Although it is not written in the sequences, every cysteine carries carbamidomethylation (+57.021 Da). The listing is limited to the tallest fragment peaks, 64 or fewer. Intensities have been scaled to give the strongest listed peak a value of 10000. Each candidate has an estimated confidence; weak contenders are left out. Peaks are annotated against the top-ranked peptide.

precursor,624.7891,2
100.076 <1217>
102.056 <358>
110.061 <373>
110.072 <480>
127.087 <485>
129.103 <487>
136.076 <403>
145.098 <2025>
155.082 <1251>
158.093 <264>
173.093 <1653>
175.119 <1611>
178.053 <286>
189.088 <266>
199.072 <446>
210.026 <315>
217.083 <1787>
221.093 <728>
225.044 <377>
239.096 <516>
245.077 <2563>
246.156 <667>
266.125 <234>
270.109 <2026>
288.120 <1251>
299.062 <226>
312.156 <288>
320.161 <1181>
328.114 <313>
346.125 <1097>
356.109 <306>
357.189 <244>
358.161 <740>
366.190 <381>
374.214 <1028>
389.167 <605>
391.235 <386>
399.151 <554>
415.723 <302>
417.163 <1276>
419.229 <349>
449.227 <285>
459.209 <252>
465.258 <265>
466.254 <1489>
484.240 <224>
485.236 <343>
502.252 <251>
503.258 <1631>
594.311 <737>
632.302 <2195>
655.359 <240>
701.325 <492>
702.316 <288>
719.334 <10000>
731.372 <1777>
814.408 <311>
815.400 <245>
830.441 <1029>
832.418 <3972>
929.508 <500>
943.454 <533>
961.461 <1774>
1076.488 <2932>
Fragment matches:
y1+ +R 175.119
y2+ +A 246.156
y3+ +Q 374.214
y4+ +E 503.258
y5+ +E 632.302
y6+ +S 719.334
y7+ +L 832.418
y8+ +E 961.461
y9+ +D 1076.488
b2+ +AT 173.093
b3+ +D 288.120
b4+ +E 417.163
y1-NH3+ 158.093
y3-NH3+ 357.189
y6-H2O+ 701.325
y7-H2O+ 814.408
y8-H2O+ 943.454
b2-H2O+ 155.082
b3-H2O+ 270.109
b4-H2O+ 399.151
a2+ 145.098
a4+ 389.167
internal TD-CO 189.088
internal TD-H2O 199.072
internal TD 217.083
internal DE 245.077
internal TDE-H2O 328.114
internal TDE 346.125
internal DEL 358.161
internal TDEL 459.209
E immonium 102.056
Proposed peptide: ATDELSEEQAR
Match confidence: firm
Modifications: none
Formula: C49H81N15O23
Error: +0.5 ppm
Share of listed intensity explained: 73%
From protein: Vacuolar protein sorting-associated protein 28 (FUG_LOCUS431648, A0A2H3FZG3)
Residues: 210-220
Protein's organism: Gibberella zeae
Order not fixed by the main ion series: A1-T2
Further peaks fit a co-eluting peptide: YGVVVHQPGHR (2+, m/z 624.83): b2+ 221.093, b3+ 320.161, b4+ 419.229, y4+ 466.254, y5+ 594.311, b6+ 655.359, y6+ 731.372, y7+ 830.441, y8+ 929.508

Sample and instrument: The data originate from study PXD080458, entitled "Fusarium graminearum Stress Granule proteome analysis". Sample: Fusarium graminearum. Stress granule-enriched fraction separated by SDS-PAGE; bands excised and trypsin digested; EASY-nLC-1000 with PepMap C18, 90 min gradient; Q Exactive, positive mode, data-dependent top-10 HCD. Recorded for this sample: extract: stress granule-enriched fraction. Digestion: trypsin. The instrument in this experiment was Q Exactive.